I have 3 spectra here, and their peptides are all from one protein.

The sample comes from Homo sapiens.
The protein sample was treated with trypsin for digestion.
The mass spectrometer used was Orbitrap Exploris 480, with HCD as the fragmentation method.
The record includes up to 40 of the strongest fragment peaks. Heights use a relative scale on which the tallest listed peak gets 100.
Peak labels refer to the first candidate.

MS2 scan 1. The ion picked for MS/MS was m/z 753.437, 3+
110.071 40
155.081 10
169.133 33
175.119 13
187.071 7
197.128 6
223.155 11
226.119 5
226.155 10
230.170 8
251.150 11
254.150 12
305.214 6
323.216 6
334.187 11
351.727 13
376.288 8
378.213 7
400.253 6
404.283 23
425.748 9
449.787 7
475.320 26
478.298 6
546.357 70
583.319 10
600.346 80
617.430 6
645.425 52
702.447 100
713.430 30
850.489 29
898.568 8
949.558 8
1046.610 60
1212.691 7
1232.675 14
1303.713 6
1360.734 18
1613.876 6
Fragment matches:
| m/z | ion |
|---|---|
| 110.07 | imm(H) |
| 155.08 | internal-GP |
| 169.13 | internal-PV-28 |
| 175.12 | y1 |
| 187.07 | internal-GE |
| 197.13 | internal-PV |
| 223.16 | internal-HL-28 |
| 226.12 | internal-PQ |
| 251.15 | internal-HL |
| 254.15 | internal-VGP |
| 305.21 | cleaved tag |
| 334.19 | internal-PVH |
| 376.29 | a1 |
| 404.28 | b1 |
| 425.75 | y7(2+) |
| 475.32 | b2 |
| 546.36 | b3 |
| 583.32 | y5-17 |
| 600.35 | y5 |
| 617.43 | a4 |
| 645.43 | b4 |
| 702.45 | b5 |
| 713.43 | y6 |
| 850.49 | y7 |
| 898.57 | b7 |
| 949.56 | y8 |
| 1046.61 | y9 |
| 1212.69 | b11 |
| 1232.68 | y11 |
| 1303.71 | y12 |
| 1360.73 | y13 |
| 1613.88 | y16 |
Putative peptide: (tmtpro)-VAAVGPVGAGEPVHLPQTVR
Certainty: 0.99

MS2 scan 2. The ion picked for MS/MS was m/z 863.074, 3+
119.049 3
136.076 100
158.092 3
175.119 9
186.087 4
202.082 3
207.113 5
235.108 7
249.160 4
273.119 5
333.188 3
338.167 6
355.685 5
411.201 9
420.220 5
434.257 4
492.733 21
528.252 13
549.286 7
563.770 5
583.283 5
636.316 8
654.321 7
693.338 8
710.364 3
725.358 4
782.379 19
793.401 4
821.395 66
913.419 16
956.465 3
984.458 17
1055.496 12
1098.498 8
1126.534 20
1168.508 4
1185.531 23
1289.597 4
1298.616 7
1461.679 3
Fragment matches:
| m/z | ion |
|---|---|
| 136.08 | imm(Y) |
| 158.09 | y1-17 |
| 175.12 | y1 |
| 186.09 | internal-GQ |
| 202.08 | internal-SN |
| 207.11 | internal-YA-28 |
| 235.11 | internal-YA |
| 273.12 | internal-SGQ |
| 333.19 | y3 |
| 420.22 | y4 |
| 434.26 | b1 |
| 492.73 | y10(2+) |
| 549.29 | b2 |
| 583.28 | y5 |
| 636.32 | b3 |
| 654.32 | y6 |
| 693.34 | b4 |
| 725.36 | y7 |
| 782.38 | y8 |
| 793.40 | a5 |
| 821.40 | b5 |
| 913.42 | y9 |
| 956.47 | a6 |
| 984.46 | b6 |
| 1055.50 | b7 |
| 1098.50 | y11 |
| 1126.53 | b8 |
| 1168.51 | y12-17 |
| 1185.53 | y12 |
| 1289.60 | b9 |
| 1298.62 | y13 |
| 1461.68 | y14 |
Putative peptide: (tmtpro)-EDSGQYAAYISNAMGAAYSSAR
Certainty: 0.99

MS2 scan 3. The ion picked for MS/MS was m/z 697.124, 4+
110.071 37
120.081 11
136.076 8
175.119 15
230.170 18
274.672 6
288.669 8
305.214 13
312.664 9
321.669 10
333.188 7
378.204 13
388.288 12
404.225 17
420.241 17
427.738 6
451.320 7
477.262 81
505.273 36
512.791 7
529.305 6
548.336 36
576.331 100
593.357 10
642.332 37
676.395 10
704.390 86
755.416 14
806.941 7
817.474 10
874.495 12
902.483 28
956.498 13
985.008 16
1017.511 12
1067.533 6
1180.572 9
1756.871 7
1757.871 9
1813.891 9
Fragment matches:
| m/z | ion |
|---|---|
| 110.07 | imm(H) |
| 120.08 | imm(F) |
| 136.08 | imm(Y) |
| 175.12 | y1 |
| 305.21 | cleaved tag |
| 312.66 | y6-18(2+) |
| 321.67 | y6(2+) |
| 333.19 | y3 |
| 404.23 | y4 |
| 420.24 | b1 |
| 477.26 | b2 |
| 505.27 | y5 |
| 548.34 | a3 |
| 576.33 | b3 |
| 642.33 | y6 |
| 676.40 | a4 |
| 704.39 | b4 |
| 755.42 | y7 |
| 806.94 | y11(2+) |
| 817.47 | b5 |
| 874.50 | b6 |
| 902.48 | y8 |
| 956.50 | y14(2+) |
| 985.01 | y15(2+) |
| 1017.51 | y9 |
| 1180.57 | y10 |
Putative peptide: (tmtpro)-DGVQLGPSDK(tmtpro)YDFLHTAGTR
Certainty: 0.99

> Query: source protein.
Obscurin (OBSCN, Q5VST9).